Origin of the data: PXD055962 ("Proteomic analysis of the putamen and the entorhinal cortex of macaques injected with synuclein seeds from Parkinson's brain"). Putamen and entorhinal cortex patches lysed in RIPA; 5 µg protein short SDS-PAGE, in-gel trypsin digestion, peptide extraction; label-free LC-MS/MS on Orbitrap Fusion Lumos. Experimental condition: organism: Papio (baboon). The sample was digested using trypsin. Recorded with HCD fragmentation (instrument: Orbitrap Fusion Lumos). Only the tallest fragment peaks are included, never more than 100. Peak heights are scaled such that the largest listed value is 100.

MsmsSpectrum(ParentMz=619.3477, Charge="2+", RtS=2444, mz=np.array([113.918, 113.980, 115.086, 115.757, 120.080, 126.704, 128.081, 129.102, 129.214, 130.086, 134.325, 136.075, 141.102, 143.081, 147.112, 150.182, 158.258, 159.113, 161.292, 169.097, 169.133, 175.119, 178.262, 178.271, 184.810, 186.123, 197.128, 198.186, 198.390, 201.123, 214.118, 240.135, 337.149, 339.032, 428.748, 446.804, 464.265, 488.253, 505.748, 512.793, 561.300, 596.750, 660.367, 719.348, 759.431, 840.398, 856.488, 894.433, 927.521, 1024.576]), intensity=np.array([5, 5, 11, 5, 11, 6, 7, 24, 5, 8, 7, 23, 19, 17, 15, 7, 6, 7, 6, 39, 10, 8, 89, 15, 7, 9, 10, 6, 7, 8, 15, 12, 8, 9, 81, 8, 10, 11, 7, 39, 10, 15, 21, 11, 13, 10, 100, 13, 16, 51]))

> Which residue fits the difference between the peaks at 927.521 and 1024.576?
The interval measures 97.055 and matches proline (P), residue mass 97.053.

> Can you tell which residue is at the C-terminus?
Residue: arginine (R).

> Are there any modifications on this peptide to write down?
The answer is no.

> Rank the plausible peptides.
AAAPAPVVEAVSR
How sure: 0.99
Lower-ranked matches: none in contention

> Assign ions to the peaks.
y8+ = 856.488, y8++ = 428.748, y10+ = 1024.576, int AP = 169.097, y10++ = 512.793, y6+ = 660.367, int AP-CO = 141.102, b2+ = 143.081, y9+ = 927.521, b3+ = 214.118, y7+ = 759.431, int AAP = 240.135, a2+ = 115.086, int PV = 197.128, y5+ = 561.300, int PV-CO = 169.133, y9++ = 464.265, a3+ = 186.123, y1+ = 175.119

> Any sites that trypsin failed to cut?
The peptide contains none.

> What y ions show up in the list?
y1, y5, y6, y7, y8, y9 and y10.